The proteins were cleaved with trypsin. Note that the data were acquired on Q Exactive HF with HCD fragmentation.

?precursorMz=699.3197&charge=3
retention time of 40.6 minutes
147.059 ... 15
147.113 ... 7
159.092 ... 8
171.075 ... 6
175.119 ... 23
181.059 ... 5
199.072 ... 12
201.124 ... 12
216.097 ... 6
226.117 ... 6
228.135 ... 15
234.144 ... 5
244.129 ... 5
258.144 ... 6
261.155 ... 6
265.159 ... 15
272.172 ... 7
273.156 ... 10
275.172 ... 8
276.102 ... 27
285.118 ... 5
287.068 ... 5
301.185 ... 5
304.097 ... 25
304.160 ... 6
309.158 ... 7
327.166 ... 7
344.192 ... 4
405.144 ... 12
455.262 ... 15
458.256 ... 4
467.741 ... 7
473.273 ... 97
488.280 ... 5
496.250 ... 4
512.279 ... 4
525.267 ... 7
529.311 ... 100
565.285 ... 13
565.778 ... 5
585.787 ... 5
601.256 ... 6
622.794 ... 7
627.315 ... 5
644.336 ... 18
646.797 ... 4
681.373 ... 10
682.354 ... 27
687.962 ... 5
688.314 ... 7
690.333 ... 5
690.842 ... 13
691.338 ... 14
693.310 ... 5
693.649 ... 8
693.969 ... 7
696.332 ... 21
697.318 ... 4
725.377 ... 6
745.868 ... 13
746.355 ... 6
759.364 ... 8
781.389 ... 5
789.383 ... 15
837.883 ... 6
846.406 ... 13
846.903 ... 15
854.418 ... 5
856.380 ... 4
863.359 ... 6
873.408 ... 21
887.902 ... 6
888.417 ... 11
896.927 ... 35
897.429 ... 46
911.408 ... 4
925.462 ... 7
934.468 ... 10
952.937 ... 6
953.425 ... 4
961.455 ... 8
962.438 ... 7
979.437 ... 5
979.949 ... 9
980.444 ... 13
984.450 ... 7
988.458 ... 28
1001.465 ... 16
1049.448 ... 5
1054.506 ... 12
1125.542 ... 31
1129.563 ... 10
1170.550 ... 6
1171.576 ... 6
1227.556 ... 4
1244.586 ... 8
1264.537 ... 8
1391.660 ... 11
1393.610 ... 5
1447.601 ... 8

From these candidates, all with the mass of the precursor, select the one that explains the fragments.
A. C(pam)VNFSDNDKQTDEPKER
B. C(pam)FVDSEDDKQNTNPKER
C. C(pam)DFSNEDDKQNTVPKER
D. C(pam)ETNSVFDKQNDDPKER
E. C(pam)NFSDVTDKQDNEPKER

Best fit: D
Compare the matched b and y ions: 5 for A, 6 for B, 5 for C, 21 for D and 5 for E.

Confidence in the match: fairly high
Matched peaks: a1 = 147.059, y1 = 175.119, int(TN) = 216.097, int(DK) = 244.129, int(KE) = 258.144, y4 2+ = 265.159, a2 = 276.102, b2 = 304.097, y2 = 304.160, b3 = 405.144, y4-NH3 = 512.279, y4 = 529.311, y9 2+ = 565.285, y10 2+ = 622.794, y5-NH3 = 627.315, y5 = 644.336, p-H2O 3+ = 693.310, p-NH3 3+ = 693.649, y11 2+ = 696.332, y12 2+ = 745.868, y6 = 759.364, y13 2+ = 789.383, y14-NH3 2+ = 837.883, y14 2+ = 846.406, y14 2+ isotope = 846.903, y7-NH3 = 856.380, y7 = 873.408, y15-NH3 2+ = 888.417, y15 2+ = 896.927, y15 2+ isotope = 897.429, y16-NH3 2+ = 952.937, y16 2+ = 961.455, y8-NH3 = 984.450, y8 = 1001.465, y9 = 1129.563, y10-NH3 = 1227.556, y10 = 1244.586, y11 = 1391.660